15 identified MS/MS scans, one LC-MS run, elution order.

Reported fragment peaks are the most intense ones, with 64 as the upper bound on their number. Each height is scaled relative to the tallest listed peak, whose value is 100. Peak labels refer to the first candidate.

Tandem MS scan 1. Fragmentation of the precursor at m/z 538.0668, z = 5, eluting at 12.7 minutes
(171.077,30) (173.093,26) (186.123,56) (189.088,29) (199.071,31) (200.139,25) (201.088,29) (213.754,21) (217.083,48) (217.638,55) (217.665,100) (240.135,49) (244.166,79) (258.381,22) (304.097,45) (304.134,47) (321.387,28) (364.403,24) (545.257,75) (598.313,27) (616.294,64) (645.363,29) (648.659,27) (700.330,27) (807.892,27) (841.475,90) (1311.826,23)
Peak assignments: 841.475 is y_8, 244.166 is y_2, 545.257 is b_5, 616.294 is b_6, 645.363 is y_6, 200.139 is b_2
Proposed sequence: AKESEAESEEKPESEGKPVSEGKPK (90%)
Precursor neutral mass: 2685.298 Da

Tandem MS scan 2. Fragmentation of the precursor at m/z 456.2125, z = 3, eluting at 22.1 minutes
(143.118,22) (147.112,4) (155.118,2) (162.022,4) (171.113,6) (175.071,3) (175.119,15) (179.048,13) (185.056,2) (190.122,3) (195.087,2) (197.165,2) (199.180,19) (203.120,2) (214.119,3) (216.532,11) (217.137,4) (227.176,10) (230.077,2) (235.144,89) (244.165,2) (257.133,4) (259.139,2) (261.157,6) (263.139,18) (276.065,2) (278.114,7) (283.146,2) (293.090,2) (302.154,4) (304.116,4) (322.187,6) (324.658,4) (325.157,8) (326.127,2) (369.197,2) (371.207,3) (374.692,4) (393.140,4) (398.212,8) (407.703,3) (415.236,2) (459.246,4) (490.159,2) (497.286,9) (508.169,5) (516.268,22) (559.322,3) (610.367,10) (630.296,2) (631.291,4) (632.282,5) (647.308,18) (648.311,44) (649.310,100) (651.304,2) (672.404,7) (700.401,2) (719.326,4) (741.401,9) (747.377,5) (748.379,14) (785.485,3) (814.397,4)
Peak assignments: 175.119 is y_1, 322.187 is y_2, 459.246 is y_3, 324.658 is b_6 2+, 719.326 is y_5, 175.071 is a_2, 630.296 is b_6-H2O, 185.056 is b_2-H2O
Proposed sequence: DSGPYKMEHFR (90%)
Precursor neutral mass: 1365.616 Da
Probably mixed in: GLMLVHNK, charge 2, m/z 456.26; its peaks: 147.112 is y_1, 171.113 is b_2, 261.157 is y_2, 302.154 is b_3, 398.212 is y_3, 415.236 is b_4, 497.286 is y_4, 610.367 is y_5

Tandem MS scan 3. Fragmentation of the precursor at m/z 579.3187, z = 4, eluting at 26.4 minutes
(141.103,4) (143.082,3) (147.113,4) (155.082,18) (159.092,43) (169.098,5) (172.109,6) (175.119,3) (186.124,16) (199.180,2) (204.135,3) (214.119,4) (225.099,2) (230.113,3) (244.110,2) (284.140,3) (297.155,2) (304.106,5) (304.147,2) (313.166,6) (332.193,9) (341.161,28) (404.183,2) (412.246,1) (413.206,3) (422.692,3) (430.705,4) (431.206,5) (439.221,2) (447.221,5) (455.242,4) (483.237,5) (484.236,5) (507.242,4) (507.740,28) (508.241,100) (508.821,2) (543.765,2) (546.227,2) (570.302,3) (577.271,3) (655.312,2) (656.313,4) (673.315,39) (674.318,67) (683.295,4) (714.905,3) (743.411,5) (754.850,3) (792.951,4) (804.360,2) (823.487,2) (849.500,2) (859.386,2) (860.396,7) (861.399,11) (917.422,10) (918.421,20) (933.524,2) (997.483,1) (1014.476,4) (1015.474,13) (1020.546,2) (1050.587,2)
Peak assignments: 186.124 is a_2, 743.411 is y_15 2+, 214.119 is b_2, 792.951 is y_16 2+, 175.119 is y_1, 714.905 is y_14 2+, 823.487 is y_8, 849.500 is y_17 2+, 412.246 is y_8 2+
Proposed sequence: NVSSTQIVGPGPKPEPPAKPASR (90%)
Precursor neutral mass: 2313.246 Da
Probably mixed in: AAPGWPEDGAGK, charge 2, m/z 578.28; its peaks: 143.082 is b_2, 147.113 is y_1, 204.135 is y_2, 297.155 is b_4, 332.193 is y_4, 447.221 is y_5, 483.237 is b_5, 673.315 is y_7

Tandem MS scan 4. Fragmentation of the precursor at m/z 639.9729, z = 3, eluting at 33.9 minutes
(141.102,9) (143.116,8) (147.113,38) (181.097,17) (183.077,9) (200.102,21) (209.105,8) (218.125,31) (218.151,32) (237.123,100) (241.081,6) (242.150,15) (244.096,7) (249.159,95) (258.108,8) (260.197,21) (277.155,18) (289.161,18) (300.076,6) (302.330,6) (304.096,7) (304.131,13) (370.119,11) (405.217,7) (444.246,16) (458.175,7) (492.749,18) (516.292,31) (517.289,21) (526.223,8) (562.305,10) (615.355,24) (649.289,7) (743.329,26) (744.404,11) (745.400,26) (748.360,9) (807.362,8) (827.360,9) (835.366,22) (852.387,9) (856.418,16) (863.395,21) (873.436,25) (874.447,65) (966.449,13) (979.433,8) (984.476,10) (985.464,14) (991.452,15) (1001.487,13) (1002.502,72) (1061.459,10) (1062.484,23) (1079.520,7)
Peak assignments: 147.113 is y_1, 743.329 is b_7, 1062.484 is y_9, 863.395 is y_7, 856.418 is b_8, 991.452 is y_8, 748.360 is y_6
Proposed sequence: KQGEDNALAQDTEELEK (90%)
Precursor neutral mass: 1916.897 Da

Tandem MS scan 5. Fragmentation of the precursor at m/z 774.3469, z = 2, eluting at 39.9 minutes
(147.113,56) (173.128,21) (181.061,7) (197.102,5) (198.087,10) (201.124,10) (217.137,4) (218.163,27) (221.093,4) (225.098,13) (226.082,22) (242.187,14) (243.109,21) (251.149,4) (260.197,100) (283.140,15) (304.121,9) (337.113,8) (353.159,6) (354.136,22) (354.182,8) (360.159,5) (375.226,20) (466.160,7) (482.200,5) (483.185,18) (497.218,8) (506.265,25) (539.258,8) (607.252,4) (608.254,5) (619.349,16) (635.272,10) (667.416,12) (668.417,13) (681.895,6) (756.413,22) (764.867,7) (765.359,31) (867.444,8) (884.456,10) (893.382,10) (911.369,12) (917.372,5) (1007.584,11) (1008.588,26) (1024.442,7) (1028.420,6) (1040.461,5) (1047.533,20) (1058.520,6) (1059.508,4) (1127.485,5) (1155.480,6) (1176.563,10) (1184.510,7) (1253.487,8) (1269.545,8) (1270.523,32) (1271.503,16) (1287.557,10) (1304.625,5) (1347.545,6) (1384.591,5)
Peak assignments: 147.113 is y_1, 173.128 is a_2, 201.124 is b_2, 893.382 is y_8, 1184.510 is y_11, 1040.461 is y_9, 1127.485 is y_10
Proposed sequence: SIYGSFSDDDSVQK (90%)
Precursor neutral mass: 1546.679 Da

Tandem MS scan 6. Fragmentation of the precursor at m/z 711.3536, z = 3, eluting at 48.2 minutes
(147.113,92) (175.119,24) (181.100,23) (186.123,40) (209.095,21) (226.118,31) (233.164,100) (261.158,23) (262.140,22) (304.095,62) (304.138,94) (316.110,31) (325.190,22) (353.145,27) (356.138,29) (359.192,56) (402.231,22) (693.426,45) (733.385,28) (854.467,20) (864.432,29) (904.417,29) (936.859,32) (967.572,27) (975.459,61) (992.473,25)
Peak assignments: 147.113 is y_1, 975.459 is y_8-NH3, 359.192 is y_3, 186.123 is b_2, 864.432 is y_7, 733.385 is y_6, 262.140 is y_2
Proposed sequence: GKPELQNSASQQMLNFPDK (90%)
Precursor neutral mass: 2131.039 Da

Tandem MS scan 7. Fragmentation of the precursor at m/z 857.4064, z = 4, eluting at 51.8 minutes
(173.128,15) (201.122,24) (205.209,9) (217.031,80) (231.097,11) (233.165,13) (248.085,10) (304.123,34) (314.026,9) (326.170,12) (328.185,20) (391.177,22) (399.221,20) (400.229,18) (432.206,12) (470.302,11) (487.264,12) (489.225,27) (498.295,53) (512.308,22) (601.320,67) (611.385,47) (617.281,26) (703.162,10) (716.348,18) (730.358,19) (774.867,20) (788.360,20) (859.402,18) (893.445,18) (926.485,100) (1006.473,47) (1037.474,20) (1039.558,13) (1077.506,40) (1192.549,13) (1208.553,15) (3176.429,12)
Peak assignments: 601.320 is y_5, 1006.473 is y_8, 1077.506 is y_9, 391.177 is y_3, 774.867 is b_14 2+, 730.358 is y_6, 859.402 is y_7, 893.445 is b_7, 1208.553 is y_10, 326.170 is internal PID
Proposed sequence: VRHFSEHPGTSQANVQAAATEMAFEEPIDEK (90%)
Precursor neutral mass: 3425.596 Da

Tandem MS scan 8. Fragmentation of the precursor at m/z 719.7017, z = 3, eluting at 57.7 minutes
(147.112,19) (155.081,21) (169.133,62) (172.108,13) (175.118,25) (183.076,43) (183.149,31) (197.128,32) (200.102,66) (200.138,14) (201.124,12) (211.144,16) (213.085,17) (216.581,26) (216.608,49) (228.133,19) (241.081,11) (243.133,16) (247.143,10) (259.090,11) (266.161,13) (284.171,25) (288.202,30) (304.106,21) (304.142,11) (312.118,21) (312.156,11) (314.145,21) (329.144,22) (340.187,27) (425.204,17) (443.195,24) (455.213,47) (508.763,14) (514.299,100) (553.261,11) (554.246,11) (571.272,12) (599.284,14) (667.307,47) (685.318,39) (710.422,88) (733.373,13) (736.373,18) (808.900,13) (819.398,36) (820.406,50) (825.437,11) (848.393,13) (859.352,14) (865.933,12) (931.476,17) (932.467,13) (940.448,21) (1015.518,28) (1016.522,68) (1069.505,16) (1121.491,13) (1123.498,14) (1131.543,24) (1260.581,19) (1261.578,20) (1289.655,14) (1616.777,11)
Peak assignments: 200.102 is b_2, 183.076 is b_2-NH3, 819.398 is b_15-NH3 2+, 314.145 is b_3, 147.112 is y_1, 1289.655 is y_11, 848.393 is y_7, 172.108 is a_2, 733.373 is y_6, 932.467 is b_17-H2O 2+, 865.933 is y_15 2+
Proposed sequence: AQNLNPMVDVKVDTENIEK (90%)
Precursor neutral mass: 2156.083 Da
Probably mixed in: QAEIENPLEDPVTGDYVHK, charge 3, m/z 718.68; its peaks: 284.171 is y_2, 329.144 is b_3, 571.272 is b_5, 685.318 is b_6, 1015.518 is y_9

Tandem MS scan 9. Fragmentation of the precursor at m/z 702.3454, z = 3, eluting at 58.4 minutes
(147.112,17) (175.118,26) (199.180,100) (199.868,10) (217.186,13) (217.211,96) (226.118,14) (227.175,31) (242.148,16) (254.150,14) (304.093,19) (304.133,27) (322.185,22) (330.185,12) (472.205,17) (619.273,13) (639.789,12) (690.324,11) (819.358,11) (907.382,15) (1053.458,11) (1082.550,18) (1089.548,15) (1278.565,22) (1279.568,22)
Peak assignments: 199.180 is a_2, 227.175 is b_2, 175.118 is y_1, 1279.568 is y_10 isotope, 1278.565 is y_10, 472.205 is y_3, 242.148 is internal LQ, 226.118 is internal PQ, 619.273 is y_4, 639.789 is y_10 2+, 690.324 is y_5, 1053.458 is y_8, 819.358 is y_6
Proposed sequence: IIGTLQNSPQFSEAFHC[+57.0215]R (90%)
Precursor neutral mass: 2104.014 Da

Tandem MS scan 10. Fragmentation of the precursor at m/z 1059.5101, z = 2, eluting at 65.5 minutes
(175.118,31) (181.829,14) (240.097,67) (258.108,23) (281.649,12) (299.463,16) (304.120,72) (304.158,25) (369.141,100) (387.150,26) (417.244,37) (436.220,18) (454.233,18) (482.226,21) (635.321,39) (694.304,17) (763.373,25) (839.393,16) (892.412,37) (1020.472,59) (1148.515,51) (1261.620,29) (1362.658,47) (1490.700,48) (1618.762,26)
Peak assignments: 369.141 is b_3-H2O, 240.097 is b_2-H2O, 1020.472 is y_8, 1148.515 is y_9, 1490.700 is y_12, 1362.658 is y_11, 635.321 is y_5, 417.244 is y_3, 892.412 is y_7, 175.118 is y_1, 1261.620 is y_10, 1618.762 is y_13, 387.150 is b_3, 304.158 is y_2, 763.373 is y_6, 258.108 is b_2, 482.226 is b_4-H2O, 839.393 is b_7-H2O
Proposed sequence: EQELQQTLQQEQSMLER (99%)
Precursor neutral mass: 2117.006 Da

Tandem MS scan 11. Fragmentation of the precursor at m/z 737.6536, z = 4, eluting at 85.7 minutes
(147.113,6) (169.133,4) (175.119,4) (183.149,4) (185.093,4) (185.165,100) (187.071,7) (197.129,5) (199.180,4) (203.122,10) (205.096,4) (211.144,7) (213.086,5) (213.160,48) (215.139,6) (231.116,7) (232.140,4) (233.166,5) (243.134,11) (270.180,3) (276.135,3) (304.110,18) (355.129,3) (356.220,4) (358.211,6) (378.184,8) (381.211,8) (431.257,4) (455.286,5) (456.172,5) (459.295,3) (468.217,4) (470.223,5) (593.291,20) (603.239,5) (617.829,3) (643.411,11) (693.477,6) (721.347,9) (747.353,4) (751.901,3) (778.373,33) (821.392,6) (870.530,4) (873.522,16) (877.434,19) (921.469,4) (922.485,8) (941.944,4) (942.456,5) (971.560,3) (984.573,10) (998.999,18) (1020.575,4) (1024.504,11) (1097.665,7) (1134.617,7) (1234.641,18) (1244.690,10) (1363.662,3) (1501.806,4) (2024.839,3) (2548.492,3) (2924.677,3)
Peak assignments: 185.165 is a_2, 213.160 is b_2, 778.373 is y_8, 593.291 is y_5, 877.434 is y_9, 1234.641 is y_12, 1024.504 is y_10, 721.347 is y_7, 381.211 is y_3, 187.071 is internal GE, 211.144 is internal PL, 358.211 is internal PLF, 147.113 is y_1, 197.129 is internal PV, 213.086 is internal PD, 183.149 is internal PL-CO, 185.093 is internal SP, 169.133 is internal PV-CO, 617.829 is y_12 2+, 1363.662 is y_13, 270.180 is b_3
Proposed sequence: VLGESPVPHTVLNLKEPLFVGGAPDFSK (90%)
Precursor neutral mass: 2946.585 Da

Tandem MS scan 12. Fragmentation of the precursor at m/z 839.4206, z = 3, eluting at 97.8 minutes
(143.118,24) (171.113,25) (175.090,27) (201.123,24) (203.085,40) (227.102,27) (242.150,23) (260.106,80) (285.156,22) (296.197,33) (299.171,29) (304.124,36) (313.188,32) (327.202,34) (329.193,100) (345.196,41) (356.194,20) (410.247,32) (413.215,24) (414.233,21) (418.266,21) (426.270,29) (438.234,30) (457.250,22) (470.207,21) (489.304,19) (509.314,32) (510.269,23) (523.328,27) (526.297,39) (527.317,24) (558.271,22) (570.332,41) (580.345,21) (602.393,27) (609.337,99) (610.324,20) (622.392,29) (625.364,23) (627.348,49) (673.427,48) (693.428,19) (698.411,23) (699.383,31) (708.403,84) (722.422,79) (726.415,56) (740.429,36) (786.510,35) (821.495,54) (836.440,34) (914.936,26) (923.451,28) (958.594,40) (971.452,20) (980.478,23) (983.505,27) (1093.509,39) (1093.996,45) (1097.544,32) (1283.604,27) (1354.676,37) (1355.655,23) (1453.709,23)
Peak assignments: 329.193 is y_3, 260.106 is b_3, 570.332 is y_5, 203.085 is b_2, 1354.676 is y_11, 836.440 is y_7, 1097.544 is y_9, 313.188 is internal AIQ, 699.383 is y_6, 299.171 is internal LNA, 923.451 is y_15 2+, 175.090 is a_2, 1283.604 is y_10, 983.505 is y_8, 914.936 is y_15-NH3 2+, 242.150 is internal AGL, 1453.709 is y_12, 285.156 is internal GLN, 457.250 is y_4, 558.271 is b_6, 470.207 is b_5-NH3, 414.233 is internal AIQT, 356.194 is internal AGLN
Proposed sequence: MAGLNAIQTYVAWNFHELQPGR (99%)
Precursor neutral mass: 2515.240 Da
Probably mixed in: NFTGRNDANPETHAFVTSPEIVTALAIAGTLK, charge 4, m/z 839.69; its peaks: 418.266 is y_4, 489.304 is y_5, 673.427 is y_7, 786.510 is y_8, 958.594 is y_10

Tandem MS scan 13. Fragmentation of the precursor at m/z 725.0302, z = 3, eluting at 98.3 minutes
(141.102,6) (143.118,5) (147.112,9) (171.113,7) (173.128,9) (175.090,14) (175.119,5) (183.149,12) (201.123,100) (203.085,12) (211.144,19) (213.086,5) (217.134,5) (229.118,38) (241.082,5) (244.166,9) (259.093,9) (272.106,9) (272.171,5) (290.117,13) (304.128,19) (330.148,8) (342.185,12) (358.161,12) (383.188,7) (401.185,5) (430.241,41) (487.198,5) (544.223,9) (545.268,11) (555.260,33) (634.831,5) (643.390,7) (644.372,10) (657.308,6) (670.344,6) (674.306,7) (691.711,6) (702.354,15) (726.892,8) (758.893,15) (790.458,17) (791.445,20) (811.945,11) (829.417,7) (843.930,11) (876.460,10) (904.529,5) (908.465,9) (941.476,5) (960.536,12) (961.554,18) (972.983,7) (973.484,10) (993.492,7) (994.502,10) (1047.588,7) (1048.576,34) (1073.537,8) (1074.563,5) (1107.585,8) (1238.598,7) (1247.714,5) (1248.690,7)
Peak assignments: 201.123 is a_2, 430.241 is y_4, 229.118 is b_2, 702.354 is y_12 2+, 758.893 is y_13 2+, 358.161 is b_3, 545.268 is y_5, 973.484 is y_17 2+ isotope, 908.465 is y_16 2+, 544.223 is b_5, 726.892 is y_13-CH4SO 2+, 674.306 is y_6, 972.983 is y_17 2+, 657.308 is b_6, 487.198 is b_4, 272.171 is y_2, 175.119 is y_1
Proposed sequence: DLEEGILALM[+15.9949]RELEDGTPR (99%)
Precursor neutral mass: 2172.069 Da

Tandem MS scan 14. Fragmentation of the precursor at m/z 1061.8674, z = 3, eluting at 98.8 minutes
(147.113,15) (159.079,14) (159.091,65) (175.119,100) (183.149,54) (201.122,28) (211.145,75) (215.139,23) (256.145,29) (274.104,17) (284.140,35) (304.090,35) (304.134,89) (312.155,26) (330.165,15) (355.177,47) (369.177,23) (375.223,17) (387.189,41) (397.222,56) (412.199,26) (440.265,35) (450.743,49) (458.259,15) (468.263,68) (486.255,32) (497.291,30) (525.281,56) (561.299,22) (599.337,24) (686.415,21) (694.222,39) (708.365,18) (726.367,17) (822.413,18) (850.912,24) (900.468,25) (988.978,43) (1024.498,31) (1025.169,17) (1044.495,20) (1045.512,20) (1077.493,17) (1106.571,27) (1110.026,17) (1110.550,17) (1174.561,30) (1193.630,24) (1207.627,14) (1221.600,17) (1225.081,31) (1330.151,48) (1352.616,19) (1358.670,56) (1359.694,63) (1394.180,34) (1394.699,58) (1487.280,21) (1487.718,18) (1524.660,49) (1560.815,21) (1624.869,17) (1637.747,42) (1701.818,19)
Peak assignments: 175.119 is y_1, 211.145 is b_2, 468.263 is b_4, 159.091 is imm(W), 525.281 is b_5, 397.222 is b_3, 1358.670 is y_24 2+, 183.149 is a_2, 450.743 is y_7 2+, 1330.151 is y_23 2+, 355.177 is internal PWA, 988.978 is y_17 2+, 440.265 is a_4, 1394.180 is y_25 2+, 1225.081 is y_21 2+, 1174.561 is y_20 2+, 900.468 is y_7, 1045.512 is y_18 2+, 1110.026 is y_19 2+, 1207.627 is b_11
Proposed sequence: LPWAGPLTEELPLSPAYFGEDGIFRHDR (90%)
Precursor neutral mass: 3182.580 Da

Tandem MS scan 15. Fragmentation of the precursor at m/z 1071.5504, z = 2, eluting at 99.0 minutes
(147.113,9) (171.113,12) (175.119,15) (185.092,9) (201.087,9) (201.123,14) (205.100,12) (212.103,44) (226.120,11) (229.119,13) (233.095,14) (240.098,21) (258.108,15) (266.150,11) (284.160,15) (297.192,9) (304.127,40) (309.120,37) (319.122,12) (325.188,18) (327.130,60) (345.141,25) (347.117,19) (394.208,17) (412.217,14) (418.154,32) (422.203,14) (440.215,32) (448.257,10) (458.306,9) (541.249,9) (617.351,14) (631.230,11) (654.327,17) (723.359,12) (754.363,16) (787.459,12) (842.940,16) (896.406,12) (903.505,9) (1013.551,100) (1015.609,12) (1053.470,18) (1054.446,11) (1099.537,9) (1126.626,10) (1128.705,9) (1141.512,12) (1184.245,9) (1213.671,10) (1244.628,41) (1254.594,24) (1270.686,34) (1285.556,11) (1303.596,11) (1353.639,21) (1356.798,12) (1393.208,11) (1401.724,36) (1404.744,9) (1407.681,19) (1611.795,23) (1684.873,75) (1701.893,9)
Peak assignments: 1013.551 is y_9, 1684.873 is y_16, 327.130 is b_3-H2O, 1401.724 is y_13, 1270.686 is y_12, 440.215 is b_4-H2O, 345.141 is b_3, 240.098 is b_2-H2O, 842.940 is y_16 2+, 258.108 is b_2, 284.160 is internal PSV, 617.351 is y_5, 723.359 is b_7-H2O, 787.459 is y_7, 266.150 is internal PSV-H2O, 1126.626 is y_10, 1213.671 is y_11, 147.113 is y_1
Proposed sequence: EQSLPSVMGSIPEGILEDIK (99%)
Precursor neutral mass: 2141.086 Da

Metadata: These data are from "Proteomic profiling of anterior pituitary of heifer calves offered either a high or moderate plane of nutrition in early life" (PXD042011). Species sampled: Bos taurus. Sample details: material: anterior pituitary; time: 21 weeks of age. Proteins were cut into peptides with trypsin. Acquisition details: instrument Q Exactive HF, fragmentation HCD.